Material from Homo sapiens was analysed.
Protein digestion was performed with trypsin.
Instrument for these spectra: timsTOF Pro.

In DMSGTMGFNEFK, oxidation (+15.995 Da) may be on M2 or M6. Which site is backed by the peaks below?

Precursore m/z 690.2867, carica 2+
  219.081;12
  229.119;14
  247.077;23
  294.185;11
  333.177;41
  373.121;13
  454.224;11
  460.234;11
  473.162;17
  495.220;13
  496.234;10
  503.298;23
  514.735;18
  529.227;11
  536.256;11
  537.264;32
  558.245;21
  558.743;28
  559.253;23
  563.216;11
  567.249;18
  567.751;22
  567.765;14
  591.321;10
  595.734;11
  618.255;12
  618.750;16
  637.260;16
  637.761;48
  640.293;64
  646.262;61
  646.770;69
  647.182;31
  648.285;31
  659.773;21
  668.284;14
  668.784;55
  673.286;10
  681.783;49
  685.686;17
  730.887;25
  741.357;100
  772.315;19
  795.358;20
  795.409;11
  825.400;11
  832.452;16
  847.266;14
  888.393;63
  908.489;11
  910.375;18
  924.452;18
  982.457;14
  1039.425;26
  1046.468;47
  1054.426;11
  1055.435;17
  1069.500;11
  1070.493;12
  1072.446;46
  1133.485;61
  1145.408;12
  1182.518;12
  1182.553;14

Ion evidence (y_7 at 888.393, y_9 at 1046.468 and y_10 at 1133.485) fits M6, not M2. The modified site is M6, giving DMSGTM(+15.99)GFNEFK.

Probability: 99%
Peak assignments: a_2 219.081 | b_2 247.077 | y_2 294.185 | b_4-H2O 373.121 | y_8++ 495.220 | y_9-H2O++ 514.735 | y_4 537.264 | y_10-H2O++ 558.245 | y_10-NH3++ 558.743 | y_10++ 567.249 | y_10++ 13C 567.751 | prec-NH3++ 681.783 | y_6 741.357 | y_7 888.393 | y_9 1046.468 | y_10-CH4SO 1069.500 | y_10 1133.485